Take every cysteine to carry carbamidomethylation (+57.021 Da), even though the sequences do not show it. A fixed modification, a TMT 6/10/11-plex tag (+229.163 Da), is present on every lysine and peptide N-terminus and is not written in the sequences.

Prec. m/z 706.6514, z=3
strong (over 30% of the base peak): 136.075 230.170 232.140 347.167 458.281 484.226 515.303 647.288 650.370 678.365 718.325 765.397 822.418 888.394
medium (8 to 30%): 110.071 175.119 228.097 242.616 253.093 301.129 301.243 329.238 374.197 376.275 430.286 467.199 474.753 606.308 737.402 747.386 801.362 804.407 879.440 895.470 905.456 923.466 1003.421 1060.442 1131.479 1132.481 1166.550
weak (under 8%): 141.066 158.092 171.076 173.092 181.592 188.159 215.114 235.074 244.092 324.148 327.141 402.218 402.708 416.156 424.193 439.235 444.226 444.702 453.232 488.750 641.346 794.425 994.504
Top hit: VEGYSGTAGDSM[+15.9949]AYHN[+0.9840]GR
Certainty: 0.99
Modified residues: oxidation on M12 and deamidation on N16; Formula: C85[13C]4H133N24[15N]O33S; Cleavages seen: 15 of 17; Residues the ladder does not order: G9-D10, S11-M12
Peak annotations: y1 175.119; y2 232.140; y3 347.167; y4 484.226; y4^2+ 242.616; y5 647.288; y5^2+ 324.148; y6 718.325; b1 329.238; b2 458.281; b3 515.303; b4 678.365; b5 765.397; b6 822.418; b7 923.466; b8 994.504; b10 1166.550; y1-17 158.092; y2-17 215.114; y4-17 467.199; y7-64 801.362; y8-64 888.394; y9-64 1003.421; y10-64 1060.442; y11-64 1131.479; b5-18 747.386; b6-18 804.407; b7-18 905.456; a1 301.243; a2 430.286; a4 650.370; a5 737.402; a6 794.425; a7 895.470; int(TA) 173.092; int(SM[+15.9949]) 235.074; int(AGD) 244.092; int(HN[+0.9840]) 253.093; int(YH) 301.129; int(YHN[+0.9840]) 416.156; immonium H 110.071; immonium Y 136.075; cleaved tag 230.170; y11-64 isotope 1132.481

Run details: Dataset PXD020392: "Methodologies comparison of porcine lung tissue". The analysed material came from Sus scrofa domesticus. Experimental condition: material: lung tissue; tmt mix: control and hydrogen sulfide inhalation lung samples; fraction: fraction 4. Digestion of the proteins employed trypsin. Fragmentation by HCD; spectra measured on Orbitrap Fusion Lumos.